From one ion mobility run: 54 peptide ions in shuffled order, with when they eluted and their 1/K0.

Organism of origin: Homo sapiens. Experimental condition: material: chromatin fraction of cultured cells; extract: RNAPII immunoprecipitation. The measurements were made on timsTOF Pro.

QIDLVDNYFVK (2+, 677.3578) RT 32.8 min; 1/K0 = 0.959
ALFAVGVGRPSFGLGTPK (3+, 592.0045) RT 31.3 min; 1/K0 = 0.887
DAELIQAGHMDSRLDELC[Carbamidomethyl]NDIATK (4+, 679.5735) RT 30.1 min; 1/K0 = 0.887
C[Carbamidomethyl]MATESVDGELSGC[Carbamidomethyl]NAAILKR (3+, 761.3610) RT 23.6 min; 1/K0 = 0.974
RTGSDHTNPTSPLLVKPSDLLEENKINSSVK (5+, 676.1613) RT 25.8 min; 1/K0 = 0.980
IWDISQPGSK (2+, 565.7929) RT 21.9 min; 1/K0 = 0.847
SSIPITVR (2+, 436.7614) RT 18.9 min; 1/K0 = 0.770
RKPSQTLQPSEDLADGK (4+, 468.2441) RT 11.8 min; 1/K0 = 0.776
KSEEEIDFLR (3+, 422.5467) RT 21.7 min; 1/K0 = 0.721
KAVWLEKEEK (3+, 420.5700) RT 10.9 min; 1/K0 = 0.731
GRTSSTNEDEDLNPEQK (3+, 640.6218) RT 9.5 min; 1/K0 = 0.807
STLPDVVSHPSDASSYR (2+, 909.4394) RT 19.5 min; 1/K0 = 1.083
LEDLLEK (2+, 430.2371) RT 19.9 min; 1/K0 = 0.772
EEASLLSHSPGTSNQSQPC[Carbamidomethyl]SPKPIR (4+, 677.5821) RT 15.7 min; 1/K0 = 0.877
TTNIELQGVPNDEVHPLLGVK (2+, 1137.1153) RT 29.3 min; 1/K0 = 1.242
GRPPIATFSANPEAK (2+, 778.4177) RT 17.7 min; 1/K0 = 1.017
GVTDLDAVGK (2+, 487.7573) RT 16.9 min; 1/K0 = 0.803
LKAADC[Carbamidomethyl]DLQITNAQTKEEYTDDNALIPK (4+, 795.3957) RT 24.5 min; 1/K0 = 0.986
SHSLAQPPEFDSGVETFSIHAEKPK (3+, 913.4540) RT 24.0 min; 1/K0 = 1.070
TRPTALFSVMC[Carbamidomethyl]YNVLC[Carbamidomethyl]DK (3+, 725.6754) RT 35.5 min; 1/K0 = 0.868
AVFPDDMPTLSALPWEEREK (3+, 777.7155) RT 38.0 min; 1/K0 = 0.891
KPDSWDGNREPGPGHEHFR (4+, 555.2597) RT 10.4 min; 1/K0 = 0.830
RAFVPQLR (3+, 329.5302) RT 17.2 min; 1/K0 = 0.690
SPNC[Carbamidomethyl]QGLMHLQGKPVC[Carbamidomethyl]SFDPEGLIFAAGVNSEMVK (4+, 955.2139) RT 38.3 min; 1/K0 = 0.952
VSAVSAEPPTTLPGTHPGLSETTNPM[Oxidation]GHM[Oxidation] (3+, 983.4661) RT 22.7 min; 1/K0 = 0.999
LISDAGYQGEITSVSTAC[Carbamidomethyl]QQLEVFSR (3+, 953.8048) RT 36.6 min; 1/K0 = 1.012
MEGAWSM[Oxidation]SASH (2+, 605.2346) RT 14.1 min; 1/K0 = 0.877
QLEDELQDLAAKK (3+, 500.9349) RT 24.8 min; 1/K0 = 0.777
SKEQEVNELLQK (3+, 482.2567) RT 16.8 min; 1/K0 = 0.753
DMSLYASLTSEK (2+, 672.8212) RT 29.8 min; 1/K0 = 0.953
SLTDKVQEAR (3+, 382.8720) RT 10.6 min; 1/K0 = 0.704
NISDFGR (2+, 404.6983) RT 14.8 min; 1/K0 = 0.731
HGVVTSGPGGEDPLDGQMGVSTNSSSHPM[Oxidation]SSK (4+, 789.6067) RT 17.9 min; 1/K0 = 0.957
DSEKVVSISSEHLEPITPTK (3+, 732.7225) RT 21.7 min; 1/K0 = 0.957
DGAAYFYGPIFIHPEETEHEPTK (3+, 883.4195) RT 31.8 min; 1/K0 = 0.994
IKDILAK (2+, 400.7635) RT 12.6 min; 1/K0 = 0.735
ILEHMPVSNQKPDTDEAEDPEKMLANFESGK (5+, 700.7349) RT 29.8 min; 1/K0 = 0.965
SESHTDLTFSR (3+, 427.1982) RT 13.5 min; 1/K0 = 0.724
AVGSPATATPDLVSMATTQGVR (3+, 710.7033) RT 30.5 min; 1/K0 = 0.966
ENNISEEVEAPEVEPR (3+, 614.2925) RT 21.6 min; 1/K0 = 0.869
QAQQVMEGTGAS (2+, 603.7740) RT 12.0 min; 1/K0 = 0.854
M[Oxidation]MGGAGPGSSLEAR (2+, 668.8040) RT 13.0 min; 1/K0 = 0.925
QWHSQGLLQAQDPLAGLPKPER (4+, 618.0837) RT 28.5 min; 1/K0 = 0.915
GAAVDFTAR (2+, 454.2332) RT 15.8 min; 1/K0 = 0.765
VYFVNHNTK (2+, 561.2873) RT 11.0 min; 1/K0 = 0.842
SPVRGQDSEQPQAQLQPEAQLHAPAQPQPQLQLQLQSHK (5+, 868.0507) RT 24.0 min; 1/K0 = 1.030
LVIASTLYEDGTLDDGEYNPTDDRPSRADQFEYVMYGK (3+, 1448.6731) RT 34.7 min; 1/K0 = 1.234
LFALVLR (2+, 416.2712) RT 33.4 min; 1/K0 = 0.776
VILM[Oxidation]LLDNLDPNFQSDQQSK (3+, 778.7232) RT 41.7 min; 1/K0 = 0.903
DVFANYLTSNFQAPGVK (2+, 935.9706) RT 37.6 min; 1/K0 = 1.096
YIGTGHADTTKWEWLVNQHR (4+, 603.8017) RT 24.7 min; 1/K0 = 0.836
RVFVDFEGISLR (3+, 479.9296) RT 31.9 min; 1/K0 = 0.783
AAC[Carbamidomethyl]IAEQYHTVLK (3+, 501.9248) RT 18.3 min; 1/K0 = 0.789
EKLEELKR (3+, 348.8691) RT 7.9 min; 1/K0 = 0.690